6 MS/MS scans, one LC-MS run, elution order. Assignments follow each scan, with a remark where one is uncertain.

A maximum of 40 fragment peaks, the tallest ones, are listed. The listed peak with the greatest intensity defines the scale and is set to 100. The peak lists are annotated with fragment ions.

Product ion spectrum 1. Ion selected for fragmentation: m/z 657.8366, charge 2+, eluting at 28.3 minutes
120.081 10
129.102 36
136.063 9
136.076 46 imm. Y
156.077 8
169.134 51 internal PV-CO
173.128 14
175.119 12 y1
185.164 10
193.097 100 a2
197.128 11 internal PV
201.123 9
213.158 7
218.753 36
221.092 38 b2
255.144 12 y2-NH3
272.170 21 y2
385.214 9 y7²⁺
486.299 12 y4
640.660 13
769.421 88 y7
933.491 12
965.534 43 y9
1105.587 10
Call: GYEPVPGETIPR
Confidence: 0.99
Mods: none
Elemental formula: C59H91N15O19
Monoisotopic mass: 1313.6616 Da
Explained intensity: 72%
Measured neutral mass: 1313.659 Da
Specificity: one end was not made by the enzyme
Stretches of unproven order: G1-Y2, P4-V5, P6-E8, T9-I10

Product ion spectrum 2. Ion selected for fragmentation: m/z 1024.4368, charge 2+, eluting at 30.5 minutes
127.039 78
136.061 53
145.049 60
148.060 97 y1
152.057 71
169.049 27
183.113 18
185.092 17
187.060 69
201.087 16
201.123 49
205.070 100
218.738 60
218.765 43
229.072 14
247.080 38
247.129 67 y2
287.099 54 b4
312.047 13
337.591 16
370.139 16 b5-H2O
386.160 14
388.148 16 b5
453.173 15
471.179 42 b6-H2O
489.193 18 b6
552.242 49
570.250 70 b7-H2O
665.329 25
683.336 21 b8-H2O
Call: GGGDTTVIGGPSGDDGGNSAEVE
Confidence: 0.60
Measured neutral mass: 2046.859 Da

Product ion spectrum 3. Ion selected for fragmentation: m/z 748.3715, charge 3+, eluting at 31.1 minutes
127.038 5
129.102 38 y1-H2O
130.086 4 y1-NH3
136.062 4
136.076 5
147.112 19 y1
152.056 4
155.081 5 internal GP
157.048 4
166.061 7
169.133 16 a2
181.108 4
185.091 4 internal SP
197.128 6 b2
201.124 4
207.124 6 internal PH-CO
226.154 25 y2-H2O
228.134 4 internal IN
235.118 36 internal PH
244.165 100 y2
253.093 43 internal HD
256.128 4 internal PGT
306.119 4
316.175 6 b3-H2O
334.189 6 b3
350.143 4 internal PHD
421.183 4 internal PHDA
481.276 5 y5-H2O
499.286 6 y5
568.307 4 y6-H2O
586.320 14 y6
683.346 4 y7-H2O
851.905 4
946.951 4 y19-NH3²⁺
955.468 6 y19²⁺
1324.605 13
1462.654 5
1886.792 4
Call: VPHDASETARPINGPDSPGTPK
Confidence: 0.90
Mods: none
Elemental formula: C95H151N29O34
Monoisotopic mass: 2242.0978 Da
Explained intensity: 85%
Measured neutral mass: 2242.093 Da
Specificity: one end was not made by the enzyme
Stretches of unproven order: V1-P2, D4-D16, P18-T20

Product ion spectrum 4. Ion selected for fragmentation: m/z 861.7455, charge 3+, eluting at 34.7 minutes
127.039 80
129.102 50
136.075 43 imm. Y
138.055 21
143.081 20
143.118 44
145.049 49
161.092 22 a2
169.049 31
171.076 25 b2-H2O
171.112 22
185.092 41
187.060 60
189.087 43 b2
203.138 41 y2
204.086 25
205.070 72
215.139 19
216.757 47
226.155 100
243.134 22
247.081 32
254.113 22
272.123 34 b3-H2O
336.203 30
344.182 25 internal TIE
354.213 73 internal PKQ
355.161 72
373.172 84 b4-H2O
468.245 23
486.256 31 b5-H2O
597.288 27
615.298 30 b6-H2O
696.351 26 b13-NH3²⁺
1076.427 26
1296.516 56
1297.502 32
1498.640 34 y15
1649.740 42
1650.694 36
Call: STTTIEVPKQPPEEEAHGGGDYGLA
Confidence: 0.60
Measured neutral mass: 2582.215 Da

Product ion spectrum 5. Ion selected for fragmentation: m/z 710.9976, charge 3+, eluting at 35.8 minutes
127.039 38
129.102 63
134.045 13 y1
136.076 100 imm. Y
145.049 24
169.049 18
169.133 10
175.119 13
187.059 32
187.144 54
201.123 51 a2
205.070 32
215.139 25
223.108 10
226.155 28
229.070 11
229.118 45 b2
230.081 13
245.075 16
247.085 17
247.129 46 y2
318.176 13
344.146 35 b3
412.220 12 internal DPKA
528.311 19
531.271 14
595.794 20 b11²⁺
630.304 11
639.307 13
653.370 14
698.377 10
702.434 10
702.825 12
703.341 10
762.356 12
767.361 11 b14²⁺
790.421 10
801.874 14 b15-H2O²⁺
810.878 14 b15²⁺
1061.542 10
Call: VEDPKADLQHGVDESYTLD
Confidence: 0.90
Mods: none
Elemental formula: C91H139N23O36
Monoisotopic mass: 2129.9753 Da
Explained intensity: 39%
Measured neutral mass: 2129.971 Da
Specificity: one end was not made by the enzyme
Stretches of unproven order: V1-E2, P4-G11, V12-E14, Y16-T17

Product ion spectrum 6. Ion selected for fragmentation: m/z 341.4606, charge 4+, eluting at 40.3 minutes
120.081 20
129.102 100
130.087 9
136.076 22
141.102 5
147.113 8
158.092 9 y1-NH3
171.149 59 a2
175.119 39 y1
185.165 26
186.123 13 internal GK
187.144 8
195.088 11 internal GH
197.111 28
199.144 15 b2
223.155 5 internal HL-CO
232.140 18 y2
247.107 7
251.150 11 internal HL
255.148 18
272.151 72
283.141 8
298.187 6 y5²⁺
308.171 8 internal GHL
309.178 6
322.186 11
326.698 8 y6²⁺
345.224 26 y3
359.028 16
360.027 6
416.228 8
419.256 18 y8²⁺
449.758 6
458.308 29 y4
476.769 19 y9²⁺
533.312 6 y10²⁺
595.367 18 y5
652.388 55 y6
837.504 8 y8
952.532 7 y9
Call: VVVIDGKGHLLGR
Confidence: 0.99
Mods: none
Elemental formula: C61H107N19O16
Monoisotopic mass: 1361.8143 Da
Explained intensity: 50%
Measured neutral mass: 1361.813 Da
Specificity: one end was not made by the enzyme
Stretches of unproven order: G6-K7

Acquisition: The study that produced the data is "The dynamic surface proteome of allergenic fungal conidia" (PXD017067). The study profiles surface-exposed and secreted proteins of allergenic fungal conidia by trypsin shaving, comparing the Aspergillus fumigatus surface proteome across growth temperatures and germination stages, and extends the comparison to Alternaria alternata, Penicillium rubens and Cladosporium herbarum. Sample conditions: organism: Aspergillus fumigatus; strain: CEA17; genotype: wild type. Digestion enzyme: trypsin. Acquisition: HCD on Q Exactive.